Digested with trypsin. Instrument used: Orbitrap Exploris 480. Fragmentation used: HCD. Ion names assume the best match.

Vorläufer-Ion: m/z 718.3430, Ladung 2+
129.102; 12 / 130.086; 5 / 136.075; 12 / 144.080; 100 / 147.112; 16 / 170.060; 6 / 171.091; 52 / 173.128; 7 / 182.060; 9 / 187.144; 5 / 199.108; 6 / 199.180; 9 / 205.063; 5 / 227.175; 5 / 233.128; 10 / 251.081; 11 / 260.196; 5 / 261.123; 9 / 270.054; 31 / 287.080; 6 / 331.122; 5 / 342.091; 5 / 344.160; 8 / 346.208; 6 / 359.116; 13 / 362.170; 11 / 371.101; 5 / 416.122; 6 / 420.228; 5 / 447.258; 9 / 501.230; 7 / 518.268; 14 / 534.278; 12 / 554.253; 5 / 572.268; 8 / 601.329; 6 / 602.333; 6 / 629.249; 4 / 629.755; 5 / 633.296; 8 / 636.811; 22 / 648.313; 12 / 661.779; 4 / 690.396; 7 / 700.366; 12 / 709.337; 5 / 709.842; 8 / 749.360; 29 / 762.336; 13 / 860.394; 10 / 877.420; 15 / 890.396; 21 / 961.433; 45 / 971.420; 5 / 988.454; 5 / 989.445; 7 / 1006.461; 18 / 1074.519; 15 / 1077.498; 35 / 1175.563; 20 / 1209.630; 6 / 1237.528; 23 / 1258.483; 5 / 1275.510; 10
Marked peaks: y5 (518.268), y6 (633.296), y7 (762.336), y8 (890.396), y9 (961.433), y10 (1074.519), y11 (1175.563), y12²⁺ (636.811), b2 (261.123), b3 (362.170), b3-H2O (344.160), a2 (233.128), precursor-H2O²⁺ (709.337), imm Y (136.075), precursor-H2O²⁺ iso1 (709.842)
ID: YPTIAQEN(deam)GTQGR
Assignment confidence: firm
Mods: deamidation on N8 | Theoretical neutral mass: 1434.6739 Da | Precursor mass error: -1.7 ppm | Explained intensity: 27% | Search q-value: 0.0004 | Observed mass: 1434.671 Da | Order not fixed by the main ion series: G9-R13